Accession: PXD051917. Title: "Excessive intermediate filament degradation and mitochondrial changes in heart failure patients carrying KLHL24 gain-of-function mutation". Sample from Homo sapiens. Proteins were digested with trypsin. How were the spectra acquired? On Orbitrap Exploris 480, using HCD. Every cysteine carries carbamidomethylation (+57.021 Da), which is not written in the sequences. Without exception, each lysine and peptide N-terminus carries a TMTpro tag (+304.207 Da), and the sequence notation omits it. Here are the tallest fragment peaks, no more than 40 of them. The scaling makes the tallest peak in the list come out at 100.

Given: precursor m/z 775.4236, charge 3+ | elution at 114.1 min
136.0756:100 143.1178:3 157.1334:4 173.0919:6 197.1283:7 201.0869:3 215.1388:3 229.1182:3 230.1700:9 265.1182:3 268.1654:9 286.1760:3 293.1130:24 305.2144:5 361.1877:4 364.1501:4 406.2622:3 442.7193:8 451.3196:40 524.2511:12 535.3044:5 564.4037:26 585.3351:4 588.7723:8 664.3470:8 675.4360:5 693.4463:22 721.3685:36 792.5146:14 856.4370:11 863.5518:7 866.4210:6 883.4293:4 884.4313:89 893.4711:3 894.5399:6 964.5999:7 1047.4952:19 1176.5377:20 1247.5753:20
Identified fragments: 451.3196 y1 | 564.4037 y2 | 693.4463 y3 | 792.5146 y4 | 863.5518 y5 | 964.5999 y6 | 406.2622 b1 | 535.3044 b2 | 664.3470 b3 | 721.3685 b4 | 884.4313 b5 | 1047.4952 b6 | 1176.5377 b7 | 1247.5753 b8 | 675.4360 y3-H2O | 866.4210 b5-H2O | 856.4370 a5 | 173.0919 internal TA | 197.1283 internal IT-H2O | 201.0869 internal EA | 215.1388 internal IT | 229.1182 internal VE | 265.1182 internal YE-CO | 268.1654 internal AIT-H2O | 286.1760 internal AIT | 293.1130 internal YE | 364.1501 internal YEA | 136.0756 Imm-Y | 305.2144 whole tag
Candidate: TEEGYYEAITAVELK
Conf.: high
Modified residues: only the fixed ones; Monoisotopic mass: 2323.2444 Da; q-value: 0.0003; From protein: Titin (TTN, Q8WZ42); Protein positions: 2005-2019; Taxon: Homo sapiens; Observed mass: 2323.249 Da